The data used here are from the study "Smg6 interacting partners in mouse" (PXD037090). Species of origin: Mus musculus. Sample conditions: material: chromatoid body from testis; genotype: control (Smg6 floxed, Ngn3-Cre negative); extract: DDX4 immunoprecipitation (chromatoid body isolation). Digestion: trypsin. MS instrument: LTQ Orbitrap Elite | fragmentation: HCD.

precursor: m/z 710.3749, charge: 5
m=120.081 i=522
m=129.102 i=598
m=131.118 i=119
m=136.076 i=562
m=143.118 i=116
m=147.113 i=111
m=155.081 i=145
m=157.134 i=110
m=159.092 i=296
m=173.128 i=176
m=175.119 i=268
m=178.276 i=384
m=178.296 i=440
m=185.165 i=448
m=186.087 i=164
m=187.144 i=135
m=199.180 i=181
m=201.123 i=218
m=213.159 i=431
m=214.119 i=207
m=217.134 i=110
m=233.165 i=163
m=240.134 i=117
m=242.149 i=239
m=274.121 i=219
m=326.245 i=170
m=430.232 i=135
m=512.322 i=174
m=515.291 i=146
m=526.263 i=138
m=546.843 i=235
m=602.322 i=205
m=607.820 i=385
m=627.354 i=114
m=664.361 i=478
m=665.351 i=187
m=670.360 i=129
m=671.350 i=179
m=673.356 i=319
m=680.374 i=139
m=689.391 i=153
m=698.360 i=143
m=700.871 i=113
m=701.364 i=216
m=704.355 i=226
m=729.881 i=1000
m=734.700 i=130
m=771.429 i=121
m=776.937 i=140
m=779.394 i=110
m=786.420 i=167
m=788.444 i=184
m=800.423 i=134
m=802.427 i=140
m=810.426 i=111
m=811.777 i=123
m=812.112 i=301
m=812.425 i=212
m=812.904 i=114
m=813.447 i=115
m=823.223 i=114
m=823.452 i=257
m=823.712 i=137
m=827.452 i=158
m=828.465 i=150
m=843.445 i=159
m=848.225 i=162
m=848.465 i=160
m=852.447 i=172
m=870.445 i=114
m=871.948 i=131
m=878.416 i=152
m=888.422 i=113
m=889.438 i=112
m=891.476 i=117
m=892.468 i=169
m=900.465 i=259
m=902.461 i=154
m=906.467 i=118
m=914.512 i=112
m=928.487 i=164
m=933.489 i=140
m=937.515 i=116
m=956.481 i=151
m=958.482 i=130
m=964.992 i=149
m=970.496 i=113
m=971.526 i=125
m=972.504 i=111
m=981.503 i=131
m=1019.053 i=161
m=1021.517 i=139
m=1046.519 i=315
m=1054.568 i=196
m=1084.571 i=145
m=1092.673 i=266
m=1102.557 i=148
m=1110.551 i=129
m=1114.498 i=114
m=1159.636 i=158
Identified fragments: y1 +R = 175.119; y10^2 = 607.820; y11^2 +L = 664.361; y12^2 +M = 729.881; y13^2 +I = 786.420; y14^2 +N = 843.445; y15^2 +N = 900.465; y16^2 +E = 964.992; y17^2 +Y = 1046.519; y18^2 +Q = 1110.551; b2 +LV = 213.159; b3 +I = 326.245; b4 +W = 512.322; b8 = 914.512; y16-17^2 = 956.481; a2 = 185.165; F immonium = 120.081; Y immonium = 136.076; W immonium = 159.092
Likeliest peptide: LVIWPGFTTSILQYENNIMLC[Carbamidomethyl]TDVSHKVLR
Assignment confidence: 90%
Modified residues: carbamidomethylation on C21; Elemental formula: C161H255N41O45S2; Precursor mass error: +0.4 ppm; Explained intensity: 31%; Cleavages seen: 14 of 29; Protein match: Piwi-like protein 1 (Piwil1, Q9JMB7)